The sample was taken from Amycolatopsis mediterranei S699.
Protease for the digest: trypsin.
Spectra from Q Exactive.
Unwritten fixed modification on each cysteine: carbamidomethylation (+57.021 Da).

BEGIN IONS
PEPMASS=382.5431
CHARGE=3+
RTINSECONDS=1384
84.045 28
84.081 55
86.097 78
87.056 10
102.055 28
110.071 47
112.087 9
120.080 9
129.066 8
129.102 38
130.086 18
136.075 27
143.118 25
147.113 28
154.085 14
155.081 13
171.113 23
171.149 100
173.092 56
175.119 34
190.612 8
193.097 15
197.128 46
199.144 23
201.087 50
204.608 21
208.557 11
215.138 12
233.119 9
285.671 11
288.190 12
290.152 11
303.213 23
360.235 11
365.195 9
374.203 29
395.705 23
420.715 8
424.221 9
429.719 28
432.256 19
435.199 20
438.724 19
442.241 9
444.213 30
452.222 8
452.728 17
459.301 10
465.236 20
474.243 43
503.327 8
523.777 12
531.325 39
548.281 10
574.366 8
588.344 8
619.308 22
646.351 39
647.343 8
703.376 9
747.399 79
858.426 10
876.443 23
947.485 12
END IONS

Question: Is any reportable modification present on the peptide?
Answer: No, nothing to report.

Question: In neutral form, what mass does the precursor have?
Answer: With 1.00728 as the proton mass, (m/z − 1.00728) × 3 = 1144.607 Da.

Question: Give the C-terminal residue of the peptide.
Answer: Lysine, K.

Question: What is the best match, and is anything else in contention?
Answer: VVAETDVERK [0.99]

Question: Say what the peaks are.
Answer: 84.045 -> imm E-18, 84.081 -> imm K-17, 102.055 -> imm E, 112.087 -> imm R-17, 129.102 -> y1-18, 130.086 -> y1-17, 147.113 -> y1, 171.149 -> a2, 199.144 -> b2, 303.213 -> y2, 365.195 -> y6-18^2+, 374.203 -> y6^2+, 429.719 -> y7-18^2+, 432.256 -> y3, 438.724 -> y7^2+, 465.236 -> y8-18^2+, 474.243 -> y8^2+, 523.777 -> y9^2+, 531.325 -> y4, 646.351 -> y5, 747.399 -> y6, 858.426 -> y7-18, 876.443 -> y7, 947.485 -> y8

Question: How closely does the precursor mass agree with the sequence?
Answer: Taking 382.5435 as the calculated m/z, the error equals -1.2 ppm.

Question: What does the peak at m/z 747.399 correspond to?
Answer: What appears at m/z 747.399 is y6, namely the last 6 residues (TDVERK), charge 1+.

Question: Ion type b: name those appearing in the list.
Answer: b2.

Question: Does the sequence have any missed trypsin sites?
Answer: 1 skipped, after R9.